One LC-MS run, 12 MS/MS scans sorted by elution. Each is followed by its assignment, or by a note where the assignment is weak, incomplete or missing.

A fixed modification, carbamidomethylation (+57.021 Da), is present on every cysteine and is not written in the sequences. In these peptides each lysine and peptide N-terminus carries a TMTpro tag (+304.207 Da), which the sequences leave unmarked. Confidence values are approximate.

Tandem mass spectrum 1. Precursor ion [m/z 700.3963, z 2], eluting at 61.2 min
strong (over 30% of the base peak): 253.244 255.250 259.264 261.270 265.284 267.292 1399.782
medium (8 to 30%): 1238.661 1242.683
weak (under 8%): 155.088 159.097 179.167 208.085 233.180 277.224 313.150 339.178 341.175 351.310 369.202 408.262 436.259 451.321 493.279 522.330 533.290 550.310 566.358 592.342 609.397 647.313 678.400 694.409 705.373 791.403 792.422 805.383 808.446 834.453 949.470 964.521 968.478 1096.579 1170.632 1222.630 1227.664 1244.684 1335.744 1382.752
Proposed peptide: MGVNQDK (70%)
Annotated peaks:
y1	451.321
y2	566.358
y3	694.409
y4	808.446
y6	964.521
b1	436.259
b2	493.279
b3	592.342
b5	834.453
b6	949.470
a1	408.262
prec	1399.782

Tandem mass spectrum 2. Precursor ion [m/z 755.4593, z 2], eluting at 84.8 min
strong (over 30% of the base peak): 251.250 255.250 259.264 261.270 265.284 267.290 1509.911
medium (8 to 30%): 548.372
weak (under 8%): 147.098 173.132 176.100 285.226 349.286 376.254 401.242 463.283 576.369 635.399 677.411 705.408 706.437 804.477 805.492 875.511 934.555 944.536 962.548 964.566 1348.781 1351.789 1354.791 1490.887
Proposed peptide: ASLEVASPK (90%)
Chemical formula: C55[13C]14H118N12[15N]4O20
Backbone bonds with an ion: 7 of 8
Protein match: Protein AHNAK2 isoform X2 (Ahnak2, A0A9J7FZR3)
Residues whose order the peaks leave open: P8-K9
Annotated peaks:
y2	548.372
y3	635.399
y4	706.437
y6	934.555
b1	376.254
b2	463.283
b3	576.369
b4	705.408
b5	804.477
b6	875.511
b7	962.548
b7-H2O	944.536
a4	677.411
prec	1509.911

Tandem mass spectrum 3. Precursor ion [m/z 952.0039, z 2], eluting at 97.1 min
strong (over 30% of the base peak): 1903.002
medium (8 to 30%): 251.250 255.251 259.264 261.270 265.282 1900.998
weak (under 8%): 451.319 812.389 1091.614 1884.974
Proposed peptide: ACFEPANQMVK (60%)
Annotated peaks:
y1	451.319
y7	1091.614
b4	812.389
prec	1903.002

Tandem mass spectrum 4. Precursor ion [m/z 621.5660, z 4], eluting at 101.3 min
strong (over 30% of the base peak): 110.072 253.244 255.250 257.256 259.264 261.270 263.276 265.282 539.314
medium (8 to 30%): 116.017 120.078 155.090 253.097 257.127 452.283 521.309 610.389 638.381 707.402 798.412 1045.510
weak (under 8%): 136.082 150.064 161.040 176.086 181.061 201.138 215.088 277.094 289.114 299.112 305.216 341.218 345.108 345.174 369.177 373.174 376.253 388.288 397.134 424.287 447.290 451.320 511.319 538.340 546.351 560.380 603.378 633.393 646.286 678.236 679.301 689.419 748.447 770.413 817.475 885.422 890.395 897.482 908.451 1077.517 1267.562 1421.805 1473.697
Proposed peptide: FSVCVLGDQQHCDE[-18.0106]AK (45%); alternatively FSVCVLGDQQHCD[-18.0106]EAK (45%)
The peaks do not settle the modification site.
Annotated peaks (best match):
y1	451.320
y3	633.393
y5	908.451
y6	1045.510
y10	1473.697
b1	452.283
b2	539.314
b3	638.381
b4	798.412
b5	897.482
b2-H2O	521.309
a1	424.287
a2	511.319
a3	610.389
immonium H	110.072
immonium F	120.078
whole tag	305.216

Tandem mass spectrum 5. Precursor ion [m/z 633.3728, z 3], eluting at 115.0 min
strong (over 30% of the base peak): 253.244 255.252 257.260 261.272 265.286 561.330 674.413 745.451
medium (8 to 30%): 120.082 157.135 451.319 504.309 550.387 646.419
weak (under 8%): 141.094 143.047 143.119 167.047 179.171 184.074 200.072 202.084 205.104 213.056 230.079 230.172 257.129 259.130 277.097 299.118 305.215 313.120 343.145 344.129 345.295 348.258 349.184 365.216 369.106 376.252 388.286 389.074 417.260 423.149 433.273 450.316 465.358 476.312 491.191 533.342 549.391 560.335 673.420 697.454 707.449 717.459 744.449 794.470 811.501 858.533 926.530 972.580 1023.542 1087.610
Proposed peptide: AGAGIALNDNFVK (99%)
Chemical formula: C73[13C]14H142N18[15N]4O24
Backbone bonds with an ion: 12 of 12
Residues whose order the peaks leave open: none
Annotated peaks:
y1	451.319
y2	550.387
y3	697.454
y4	811.501
y5	926.530
b1	376.252
b2	433.273
b3	504.309
b4	561.330
b5	674.413
b6	745.451
b7	858.533
b8	972.580
b9	1087.610
y4-NH3	794.470
y6-NH3	1023.542
a1	348.258
a3	476.312
a5	646.419
a6	717.459
internal NDNF	491.191
immonium F	120.082
whole tag	305.215

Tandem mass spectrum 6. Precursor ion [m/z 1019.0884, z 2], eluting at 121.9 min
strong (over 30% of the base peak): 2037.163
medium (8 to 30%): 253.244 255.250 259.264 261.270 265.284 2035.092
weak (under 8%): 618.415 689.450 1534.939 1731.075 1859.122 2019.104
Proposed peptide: VTIAGLAGKDPVQC (90%)
Chemical formula: C77[13C]14H155N19[15N]4O26S
Backbone bonds with an ion: 5 of 13
Protein match: protein deglycase (Park7, G3IEU2)
Residues whose order the peaks leave open: V1-I3, G5-D10, P11-V12
Annotated peaks:
b3	618.415
b4	689.450
b10	1534.939
b12	1731.075
b13	1859.122
prec	2037.163

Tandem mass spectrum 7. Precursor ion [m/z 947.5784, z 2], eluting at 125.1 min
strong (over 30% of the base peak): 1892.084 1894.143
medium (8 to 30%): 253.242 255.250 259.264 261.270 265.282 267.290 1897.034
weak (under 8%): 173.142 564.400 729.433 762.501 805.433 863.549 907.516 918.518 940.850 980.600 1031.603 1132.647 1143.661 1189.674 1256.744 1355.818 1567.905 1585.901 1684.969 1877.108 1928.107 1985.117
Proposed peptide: SIENGLLTPTLK (90%)
Chemical formula: C73[13C]14H150N16[15N]4O25
Backbone bonds with an ion: 5 of 11
Protein match: Long-chain-fatty-acid--CoA ligase (Acsl5, A0A8C2MK35)
Residues whose order the peaks leave open: S1-G5, P9-T10, L11-K12
Annotated peaks:
y2	564.400
y4	762.501
y5	863.549
b5	805.433
b6	918.518
b7	1031.603
b8	1132.647
prec	1894.143

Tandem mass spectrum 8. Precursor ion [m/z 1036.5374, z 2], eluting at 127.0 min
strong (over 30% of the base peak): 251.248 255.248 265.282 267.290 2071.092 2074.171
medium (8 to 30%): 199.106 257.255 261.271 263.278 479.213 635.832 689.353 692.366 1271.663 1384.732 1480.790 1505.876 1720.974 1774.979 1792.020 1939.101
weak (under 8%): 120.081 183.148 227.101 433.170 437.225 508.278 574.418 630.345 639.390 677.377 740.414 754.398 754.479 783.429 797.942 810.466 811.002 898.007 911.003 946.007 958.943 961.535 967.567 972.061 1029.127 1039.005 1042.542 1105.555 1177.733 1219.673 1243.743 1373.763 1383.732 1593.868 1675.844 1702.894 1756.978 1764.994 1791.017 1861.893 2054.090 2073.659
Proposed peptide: MHGGGPTVTAGLPLPEAY (50%)
Annotated peaks:
y4	479.213
y6	689.353
b3	630.345
b11++	635.832
b12	1383.732
b12++	692.366
b13	1480.790
b14	1593.868
b17++	946.007

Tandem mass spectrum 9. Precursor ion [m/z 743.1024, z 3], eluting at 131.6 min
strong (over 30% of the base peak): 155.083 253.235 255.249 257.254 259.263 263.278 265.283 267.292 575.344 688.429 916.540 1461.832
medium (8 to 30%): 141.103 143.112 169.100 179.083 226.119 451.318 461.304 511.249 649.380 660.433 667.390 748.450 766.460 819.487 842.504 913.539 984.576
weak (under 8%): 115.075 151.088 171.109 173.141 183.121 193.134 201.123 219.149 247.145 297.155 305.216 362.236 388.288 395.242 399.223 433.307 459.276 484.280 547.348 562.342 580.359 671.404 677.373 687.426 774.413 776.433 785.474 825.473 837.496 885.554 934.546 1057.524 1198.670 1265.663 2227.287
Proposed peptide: no confident match

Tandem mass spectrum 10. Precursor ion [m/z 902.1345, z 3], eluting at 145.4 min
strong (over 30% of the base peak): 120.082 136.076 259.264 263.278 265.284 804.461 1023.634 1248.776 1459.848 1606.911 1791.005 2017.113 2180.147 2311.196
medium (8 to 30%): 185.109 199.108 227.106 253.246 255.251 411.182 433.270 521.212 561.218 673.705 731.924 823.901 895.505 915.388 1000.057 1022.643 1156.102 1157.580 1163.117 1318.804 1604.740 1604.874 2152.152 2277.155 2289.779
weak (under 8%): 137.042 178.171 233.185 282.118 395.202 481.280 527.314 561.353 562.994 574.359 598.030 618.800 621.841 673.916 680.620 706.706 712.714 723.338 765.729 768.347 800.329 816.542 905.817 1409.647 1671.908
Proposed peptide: ASQKPQPNFPSPEYMIFD (35%)
Annotated peaks:
b4	1023.634
b6	1248.776
b8	1459.848
b9	1606.911
b11	1791.005
b13	2017.113
b14	2180.147
b15	2311.196
b15++	1156.102
b13-H2O++	1000.057
a14	2152.152
immonium F	120.082
immonium Y	136.076

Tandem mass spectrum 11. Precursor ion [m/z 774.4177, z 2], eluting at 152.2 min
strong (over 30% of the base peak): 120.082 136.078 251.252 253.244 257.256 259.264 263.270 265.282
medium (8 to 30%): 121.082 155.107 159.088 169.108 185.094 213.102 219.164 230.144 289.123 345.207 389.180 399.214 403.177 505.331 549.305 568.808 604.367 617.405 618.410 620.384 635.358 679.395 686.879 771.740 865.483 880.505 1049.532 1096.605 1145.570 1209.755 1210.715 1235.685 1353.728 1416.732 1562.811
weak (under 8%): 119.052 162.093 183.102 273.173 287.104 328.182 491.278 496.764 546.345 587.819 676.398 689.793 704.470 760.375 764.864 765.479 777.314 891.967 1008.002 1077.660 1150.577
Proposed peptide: SLIFDQSGTYL (40%)
Annotated peaks:
b2	505.331
b3	618.410
b4	765.479
b5	880.505
b10	1416.732
immonium F	120.082
immonium Y	136.078

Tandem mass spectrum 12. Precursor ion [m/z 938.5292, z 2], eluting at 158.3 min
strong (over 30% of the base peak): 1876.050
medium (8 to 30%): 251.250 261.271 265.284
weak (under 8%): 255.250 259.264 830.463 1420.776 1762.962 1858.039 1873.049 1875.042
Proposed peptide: GLEILTDMSRPVQL (60%)
Annotated peaks:
y7	830.463
b10	1420.776
prec	1876.050

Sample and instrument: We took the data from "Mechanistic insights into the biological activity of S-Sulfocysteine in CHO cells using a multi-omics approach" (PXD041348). The sample originates from Cricetulus griseus. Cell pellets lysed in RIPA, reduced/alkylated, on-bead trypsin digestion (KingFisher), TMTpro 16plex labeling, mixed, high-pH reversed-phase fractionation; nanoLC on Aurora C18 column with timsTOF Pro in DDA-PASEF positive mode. Experimental condition: run type: fraction series; strain: CHO-K1 GS; material: cells; extract: tryptic peptides, high pH reversed-phase fraction; fraction: fraction 3. Digestion enzyme: trypsin. Source instrument: timsTOF Pro.